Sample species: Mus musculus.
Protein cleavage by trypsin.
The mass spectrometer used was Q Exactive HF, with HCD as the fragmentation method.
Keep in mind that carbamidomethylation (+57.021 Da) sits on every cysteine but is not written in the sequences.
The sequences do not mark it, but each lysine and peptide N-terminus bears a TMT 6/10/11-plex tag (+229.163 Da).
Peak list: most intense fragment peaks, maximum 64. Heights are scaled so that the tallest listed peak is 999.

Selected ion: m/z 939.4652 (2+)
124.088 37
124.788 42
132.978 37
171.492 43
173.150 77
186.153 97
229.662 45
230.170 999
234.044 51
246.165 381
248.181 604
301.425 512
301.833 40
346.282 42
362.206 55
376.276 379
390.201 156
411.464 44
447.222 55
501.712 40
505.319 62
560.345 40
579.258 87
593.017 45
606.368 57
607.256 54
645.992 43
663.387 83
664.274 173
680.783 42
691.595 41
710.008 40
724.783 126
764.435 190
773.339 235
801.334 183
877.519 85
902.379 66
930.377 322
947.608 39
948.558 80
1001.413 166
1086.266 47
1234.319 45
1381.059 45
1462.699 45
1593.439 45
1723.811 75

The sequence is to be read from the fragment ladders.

At charge 2+, a precursor m/z of 939.4652 gives a neutral mass of 1876.916 Da.

y ions in order from the C-terminus, measured from water plus a proton (19.018):
y1 376.276: +357.258 = K(+229.16)
y2 505.319: +129.043 = E
y3 606.368: +101.049 = T
y4 663.387: +57.019 = G
y5 764.435: +101.048 = T
y6 877.519: +113.084 = L/I
y7 948.558: +71.039 = A
Last y ion to MH+: 929.37 = a gap that this step does not resolve

b-ion series, N-terminus onward, starting at 1.007 (a proton):
b1 390.201: +389.194 = C(+57.02) with the terminal +229.16
b2 447.222: +57.021 = G
b3 607.256: +160.034 = C(+57.02)
b4 664.274: +57.018 = G
b5 801.334: +137.060 = H
b6 930.377: +129.043 = E
b7 1001.413: +71.036 = A

Sequence matched: CGCGHEALTGTEK (theoretical mass 1876.918 Da). The steps do not tell L from I, so the letters chosen there are not shown by the ladders.

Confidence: 99%
Annotation: 230.170 -> whole tag | 376.276 -> y1 | 930.377 -> b6 | 773.339 -> a5 | 764.435 -> y5 | 801.334 -> b5 | 664.274 -> b4 | 1001.413 -> b7 | 390.201 -> b1 | 579.258 -> a3 | 877.519 -> y6 | 663.387 -> y4 | 948.558 -> y7 | 902.379 -> a6 | 505.319 -> y2 | 606.368 -> y3 | 362.206 -> a1 | 447.222 -> b2 | 607.256 -> b3